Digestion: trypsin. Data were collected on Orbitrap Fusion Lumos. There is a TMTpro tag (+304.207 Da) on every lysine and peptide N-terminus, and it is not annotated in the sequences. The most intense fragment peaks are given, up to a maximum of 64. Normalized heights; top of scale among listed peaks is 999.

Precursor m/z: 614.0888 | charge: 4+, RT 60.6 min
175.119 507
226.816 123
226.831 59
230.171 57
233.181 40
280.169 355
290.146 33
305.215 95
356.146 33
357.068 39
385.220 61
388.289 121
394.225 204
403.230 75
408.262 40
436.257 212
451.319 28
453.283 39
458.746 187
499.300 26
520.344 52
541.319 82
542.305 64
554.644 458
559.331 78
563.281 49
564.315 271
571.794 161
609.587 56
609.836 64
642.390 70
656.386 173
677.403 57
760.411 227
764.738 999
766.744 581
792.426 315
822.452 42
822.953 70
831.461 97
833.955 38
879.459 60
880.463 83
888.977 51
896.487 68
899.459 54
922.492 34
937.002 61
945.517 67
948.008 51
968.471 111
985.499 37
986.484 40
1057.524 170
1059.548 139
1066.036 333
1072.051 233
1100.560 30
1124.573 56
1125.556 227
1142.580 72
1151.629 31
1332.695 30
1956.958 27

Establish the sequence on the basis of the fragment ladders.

The 4+ precursor ion, m/z 614.0888, has neutral mass 2452.326 Da.

Here is the y series, read from the C-terminus and starting from water plus a proton (19.018):
y1 175.119: +156.101 = R
y2 290.146: +115.027 = D
y3 403.230: +113.084 = L/I
y4 559.331: +156.101 = R
y 1142.580: +583.249 = residues left unassigned
What remains between the final y ion and the whole peptide (MH+)? 1310.75 = residues left unassigned

The b ladder begins at 1.007 (a proton) and is read from the N-terminus:
b1 436.257: +435.250 = M with the terminal +304.21
b2 564.315: +128.058 = Q
b3 677.403: +113.088 = L/I
b4 792.426: +115.023 = D
b5 879.459: +87.033 = S

Between the cleavages of b 879.459 and y 1142.580, by the precursor mass: 432.30 = K(+304.21)

That gives MQLDSK<583.249>RLDR; these steps do not settle the rest. L is written for L/I.

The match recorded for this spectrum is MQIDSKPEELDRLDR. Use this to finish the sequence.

583.249 = PEELD (calculated 583.249)
Calculated mass 2452.324 Da; observed 2452.326 Da.

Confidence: very high, 99%
Marked peaks: 175.119 y1 | 280.169 y4²⁺ | 290.146 y2 | 305.215 cleaved tag | 356.146 internal-PEE | 385.220 y3-H2O | 394.225 y6²⁺ | 403.230 y3 | 408.262 a1 | 436.257 b1 | 458.746 y7²⁺ | 520.344 internal-SK | 541.319 y4-H2O | 542.305 y4-NH3 | 554.644 y11³⁺ | 559.331 y4 | 563.281 y9-NH3²⁺ | 564.315 b2 | 571.794 y9²⁺ | 609.587 prec-H2O⁴⁺ | 609.836 prec-NH3⁴⁺ | 656.386 b6²⁺ | 677.403 b3 | 760.411 b14³⁺ | 792.426 b4 | 822.452 y11-H2O²⁺ | 822.953 y11-NH3²⁺ | 831.461 y11²⁺ | 833.955 b9²⁺ | 879.459 b5 | 880.463 y12-NH3²⁺ | 888.977 y12²⁺ | 899.459 y7-NH3 | 937.002 y13-NH3²⁺ | 945.517 y13²⁺ | 948.008 b11²⁺ | 1124.573 y9-H2O | 1125.556 y9-NH3 | 1142.580 y9